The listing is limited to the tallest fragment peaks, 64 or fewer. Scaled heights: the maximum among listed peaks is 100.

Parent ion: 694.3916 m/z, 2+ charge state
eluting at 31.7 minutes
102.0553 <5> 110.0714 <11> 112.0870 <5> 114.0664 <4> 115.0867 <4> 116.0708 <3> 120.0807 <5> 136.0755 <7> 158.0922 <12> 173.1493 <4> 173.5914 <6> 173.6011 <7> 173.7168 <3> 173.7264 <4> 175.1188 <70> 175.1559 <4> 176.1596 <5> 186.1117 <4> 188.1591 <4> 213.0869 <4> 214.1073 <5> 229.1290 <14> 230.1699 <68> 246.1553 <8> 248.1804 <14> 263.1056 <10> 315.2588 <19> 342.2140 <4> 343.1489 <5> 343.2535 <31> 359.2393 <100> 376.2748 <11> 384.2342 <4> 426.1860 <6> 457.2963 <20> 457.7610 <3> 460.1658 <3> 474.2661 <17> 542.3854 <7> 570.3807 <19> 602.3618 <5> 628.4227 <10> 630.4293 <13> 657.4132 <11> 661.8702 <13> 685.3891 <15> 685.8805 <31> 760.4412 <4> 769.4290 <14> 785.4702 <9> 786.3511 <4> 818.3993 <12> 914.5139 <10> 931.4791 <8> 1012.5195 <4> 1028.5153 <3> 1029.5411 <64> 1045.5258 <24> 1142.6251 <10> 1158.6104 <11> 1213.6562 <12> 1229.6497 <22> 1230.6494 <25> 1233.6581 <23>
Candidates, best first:
1. [TMT6plex]-LNLSQEDLAR (99%)
Modified residues: a TMT 6/10/11-plex tag on the N-terminus | Bonds covered: 9 of 9 | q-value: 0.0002 | Source protein: Chromosome partitioning protein ParB (DQK91_04125, A0A6P1ZJU7) | Taxon: Oceanidesulfovibrio marinus | Order taken from the database: none
Labelled peaks: 175.12 y1, 246.16 y2, 359.24 y3, 474.27 y4, 818.40 y7, 931.48 y8, 1045.53 y9, 343.25 b1, 457.30 b2, 570.38 b3, 657.41 b4, 785.47 b5, 914.51 b6, 1029.54 b7, 1142.63 b8, 1213.66 b9, 158.09 y1-NH3, 229.13 y2-NH3, 342.21 y3-NH3, 1012.52 b7-NH3, 315.26 a1, 542.39 a3, 685.39 precursor-H2O 2+, 685.88 precursor-NH3 2+, 460.17 int(SQED), 102.06 imm(E), 112.09 imm(R-NH3), 230.17 tag ion

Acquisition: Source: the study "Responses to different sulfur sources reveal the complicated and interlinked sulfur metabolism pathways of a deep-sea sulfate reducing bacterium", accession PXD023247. Material from Oceanidesulfovibrio marinus was analysed. enzyme=trypsin. Setup: Q Exactive Plus, HCD.